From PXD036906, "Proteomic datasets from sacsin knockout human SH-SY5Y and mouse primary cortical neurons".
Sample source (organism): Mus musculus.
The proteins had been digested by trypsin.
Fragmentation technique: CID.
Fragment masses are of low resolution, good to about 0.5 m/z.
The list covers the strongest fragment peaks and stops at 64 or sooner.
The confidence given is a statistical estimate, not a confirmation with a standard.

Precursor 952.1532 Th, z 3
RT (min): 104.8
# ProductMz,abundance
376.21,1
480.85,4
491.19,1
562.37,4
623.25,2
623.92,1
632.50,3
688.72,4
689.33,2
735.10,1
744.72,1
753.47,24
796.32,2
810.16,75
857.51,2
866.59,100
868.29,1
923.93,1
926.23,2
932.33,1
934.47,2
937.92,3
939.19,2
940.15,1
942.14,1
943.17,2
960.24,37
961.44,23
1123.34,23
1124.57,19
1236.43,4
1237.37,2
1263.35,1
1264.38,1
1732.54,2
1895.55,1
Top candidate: (+229.16)-SVASEEMNSVLEILYPQDEDK(+229.16) 90%
Modified residues: a TMT 6/10/11-plex tag on the N-terminus and a TMT 6/10/11-plex tag on K21
Molecular formula: C118[13C]8H202N26[15N]2O44S
Theoretical neutral mass: 2853.4360 Da
Precursor error: +0.6 ppm
Intensity explained: 80%
Bonds covered: 7 of 20
Organism: Mus musculus
Observed mass: 2853.438 Da
Order not fixed by the main ion series: S1-V10, P16-E19, D20-K21
Peaks accounted for: 866.59 b14++, 810.16 b13++, 960.24 y6, 753.47 b12++, 1123.34 y7, 480.85 y6++, 562.37 y7++, 1236.43 y8, 688.72 b11++, 632.50 b10++, 623.25 b10-H2O++, 857.51 b14-H2O++, 1237.37 y8 13C, 1263.35 b10, 491.19 y2